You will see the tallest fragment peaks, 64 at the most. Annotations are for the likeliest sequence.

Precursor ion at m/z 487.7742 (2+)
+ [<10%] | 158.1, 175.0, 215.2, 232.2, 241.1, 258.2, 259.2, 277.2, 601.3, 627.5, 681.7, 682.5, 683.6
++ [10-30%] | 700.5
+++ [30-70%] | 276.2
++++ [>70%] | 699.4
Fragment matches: y2 = 276.2, b6 = 699.4, y2-H2O = 258.2, y2-NH3 = 259.2, b6-NH3 = 682.5, b6-NH3 M+1 = 683.6, b6 M+1 = 700.5
Candidate: RISNLDTR
Confidence: 90%
Modified residues: none
Bonds covered: 1 of 7
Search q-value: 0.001
From protein: Type II restriction enzyme BsuMI component YdiR (ydiR, O35025)
Location: 56-63
Species: Bacillus subtilis
Observed mass: 973.534 Da

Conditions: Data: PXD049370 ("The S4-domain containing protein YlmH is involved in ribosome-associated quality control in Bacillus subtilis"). Sampled organism(s): Bacillus subtilis subsp. subtilis str. 168. Sample details: strain: 168; material: cells; medium: LB; extract: anti-FLAG affinity pull-down, in-gel tryptic digest. The enzyme used for digestion was trypsin. Source instrument: Q Exactive Plus. Fragment tolerance: 0.5 m/z.